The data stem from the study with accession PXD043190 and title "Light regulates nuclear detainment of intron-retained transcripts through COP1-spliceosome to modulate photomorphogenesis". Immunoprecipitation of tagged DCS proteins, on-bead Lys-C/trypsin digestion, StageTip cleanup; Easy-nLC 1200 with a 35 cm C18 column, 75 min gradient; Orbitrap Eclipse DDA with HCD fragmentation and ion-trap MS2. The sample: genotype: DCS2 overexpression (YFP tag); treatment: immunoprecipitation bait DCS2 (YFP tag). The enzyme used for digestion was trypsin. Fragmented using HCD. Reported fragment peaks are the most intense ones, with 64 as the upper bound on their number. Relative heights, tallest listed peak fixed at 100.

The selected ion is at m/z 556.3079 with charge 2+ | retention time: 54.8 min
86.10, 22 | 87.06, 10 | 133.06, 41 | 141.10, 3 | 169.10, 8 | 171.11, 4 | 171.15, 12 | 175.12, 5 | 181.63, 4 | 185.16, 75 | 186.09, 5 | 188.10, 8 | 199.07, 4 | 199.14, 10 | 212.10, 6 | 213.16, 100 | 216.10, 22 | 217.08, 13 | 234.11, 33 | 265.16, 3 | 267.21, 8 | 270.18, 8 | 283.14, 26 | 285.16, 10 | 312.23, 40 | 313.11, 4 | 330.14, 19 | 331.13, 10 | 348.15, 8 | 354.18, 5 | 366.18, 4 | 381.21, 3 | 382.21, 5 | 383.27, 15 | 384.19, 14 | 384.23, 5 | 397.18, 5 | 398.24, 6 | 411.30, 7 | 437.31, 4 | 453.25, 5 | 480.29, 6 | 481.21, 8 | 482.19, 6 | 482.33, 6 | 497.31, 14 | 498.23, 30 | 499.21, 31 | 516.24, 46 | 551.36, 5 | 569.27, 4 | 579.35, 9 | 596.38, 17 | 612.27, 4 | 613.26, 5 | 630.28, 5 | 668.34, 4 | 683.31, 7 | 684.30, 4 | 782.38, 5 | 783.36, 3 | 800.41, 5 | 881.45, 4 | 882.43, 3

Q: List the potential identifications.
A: VLVVANPANTN
How sure: secure, 99%

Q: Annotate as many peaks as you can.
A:
133.06 y1
234.11 y2
348.15 y3
516.24 y5
630.28 y6
213.16 b2
312.23 b3
411.30 b4
482.33 b5
596.38 b6
216.10 y2-H2O
217.08 y2-NH3
330.14 y3-H2O
331.13 y3-NH3
498.23 y5-H2O
499.21 y5-NH3
612.27 y6-H2O
613.26 y6-NH3
683.31 y7-H2O
684.30 y7-NH3
782.38 y8-H2O
783.36 y8-NH3
881.45 y9-H2O
882.43 y9-NH3
579.35 b6-NH3
185.16 a2
141.10 PA-CO internal
169.10 PA internal
171.11 VA internal
171.15 VV-CO internal
186.09 AN internal
199.14 VV internal
212.10 NP internal
270.18 VVA internal
283.14 ANP internal
285.16 VAN internal
354.18 ANPA internal
382.21 VANP internal
383.27 LVVA internal
384.19 PANT internal
397.18 NPAN internal
86.10 immonium L/I
87.06 immonium N

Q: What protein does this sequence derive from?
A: Malate dehydrogenase 1, cytoplasmic (MDH1, P93819), residues 127 to 137; number of other genes with the same peptide: 12.

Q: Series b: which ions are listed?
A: b2, b3, b4, b5 and b6.

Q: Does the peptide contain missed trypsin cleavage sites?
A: No.